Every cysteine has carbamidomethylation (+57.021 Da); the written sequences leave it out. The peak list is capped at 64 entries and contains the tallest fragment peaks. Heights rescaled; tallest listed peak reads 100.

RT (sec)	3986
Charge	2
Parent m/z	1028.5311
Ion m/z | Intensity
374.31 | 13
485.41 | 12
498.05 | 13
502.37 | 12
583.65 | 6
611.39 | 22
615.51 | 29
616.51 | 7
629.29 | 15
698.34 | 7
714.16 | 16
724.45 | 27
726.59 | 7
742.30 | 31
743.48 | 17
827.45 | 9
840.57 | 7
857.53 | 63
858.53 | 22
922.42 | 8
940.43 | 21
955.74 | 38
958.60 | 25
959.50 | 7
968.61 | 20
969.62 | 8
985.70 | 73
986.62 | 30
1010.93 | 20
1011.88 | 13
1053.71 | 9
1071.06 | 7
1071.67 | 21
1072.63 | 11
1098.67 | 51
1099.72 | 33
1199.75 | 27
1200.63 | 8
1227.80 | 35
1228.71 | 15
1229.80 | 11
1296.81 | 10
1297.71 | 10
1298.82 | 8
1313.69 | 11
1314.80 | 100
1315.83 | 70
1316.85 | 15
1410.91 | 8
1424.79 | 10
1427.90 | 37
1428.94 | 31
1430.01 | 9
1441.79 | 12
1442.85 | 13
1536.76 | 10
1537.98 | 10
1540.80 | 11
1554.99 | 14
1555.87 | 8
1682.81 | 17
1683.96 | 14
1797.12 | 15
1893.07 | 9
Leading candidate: EGAEQ(deam)IISEIQNQLQNLK (probable, 90%)
Mods: deamidation on Q5 | Chemical formula: C87H146N24O33 | Intensity explained: 83% | From protein: Transition state regulatory protein AbrB (abrB, P08874) | Species: Bacillus subtilis | Residues whose order the peaks leave open: E1-Q5, L17-K18
Peak annotations: 1314.80: y11, 985.70: y8, 1315.83: y11 isotope, 857.53: y7, 1098.67: y9, 1427.90: y12, 1227.80: y10, 1099.72: y9 isotope, 1428.94: y12 isotope, 742.30: b7, 986.62: y8 isotope, 615.51: y5, 1199.75: b11, 724.45: b7-H2O, 958.60: b9, 611.39: b6-H2O, 858.53: y7 isotope, 940.43: b9-H2O, 1071.67: b10, 968.61: y8-NH3, 1682.81: b15, 629.29: b6, 1228.71: y10 isotope, 1797.12: b16, 1554.99: b14, 1683.96: b15 isotope, 1442.85: b13 isotope, 374.31: y3, 485.41: y4-NH3, 1441.79: b13, 502.37: y4, 1540.80: y13, 1313.69: b12, 1072.63: b10 isotope, 1424.79: b13-NH3, 1296.81: y11-H2O or b12-NH3, 1536.76: b14-H2O, 1053.71: b10-H2O, 1893.07: b17-NH3, 1555.87: b14 isotope, 1410.91: y12-NH3, 1200.63: b11 isotope, 969.62: y8-NH3 isotope, 616.51: y5 isotope, 840.57: y7-NH3, 959.50: b9 isotope, 726.59: y6-NH3

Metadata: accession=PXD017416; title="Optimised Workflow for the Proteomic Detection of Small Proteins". Origin (species): Bacillus subtilis subsp. subtilis str. 168. Sample conditions: strain: 168 trp+; material: cells (intracellular proteins); extract: Lys-C digest; method: LTQ Orbitrap Elite, CID. Fragmentation method: CID. MS2 resolution: low (0.5 m/z tolerance).